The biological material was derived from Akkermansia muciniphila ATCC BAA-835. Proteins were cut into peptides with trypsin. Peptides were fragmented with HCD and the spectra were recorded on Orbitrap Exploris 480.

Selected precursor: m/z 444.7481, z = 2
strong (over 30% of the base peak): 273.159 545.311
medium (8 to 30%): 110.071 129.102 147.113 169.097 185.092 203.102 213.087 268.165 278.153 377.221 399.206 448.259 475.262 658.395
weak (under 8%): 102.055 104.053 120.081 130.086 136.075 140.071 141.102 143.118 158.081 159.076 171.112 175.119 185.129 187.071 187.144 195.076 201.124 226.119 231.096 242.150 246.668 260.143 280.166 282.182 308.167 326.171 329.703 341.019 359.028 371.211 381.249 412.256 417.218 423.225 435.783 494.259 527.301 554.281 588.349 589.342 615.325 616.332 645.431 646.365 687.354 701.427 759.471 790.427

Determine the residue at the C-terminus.
Lysine, K.

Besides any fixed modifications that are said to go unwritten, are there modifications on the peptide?
No, none to report.

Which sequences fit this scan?
ETLPAVMK
Confidence in the match: very high

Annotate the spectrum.
102.06 -> a1; 104.05 -> immonium M; 129.10 -> y1-H2O; 130.09 -> y1-NH3; 141.10 -> int PA-CO; 143.12 -> int AV-CO; 147.11 -> y1; 169.10 -> int PA; 171.11 -> int AV; 203.10 -> a2; 213.09 -> b2-H2O; 231.10 -> b2; 260.14 -> y2-H2O; 268.17 -> int PAV; 273.16 -> y5 2+; 278.15 -> y2; 282.18 -> int LPA; 326.17 -> b3-H2O; 329.70 -> y6 2+; 377.22 -> y3; 381.25 -> int LPAV; 399.21 -> int PAVM; 423.23 -> b4-H2O; 448.26 -> y4; 494.26 -> b5-H2O; 545.31 -> y5; 658.40 -> y6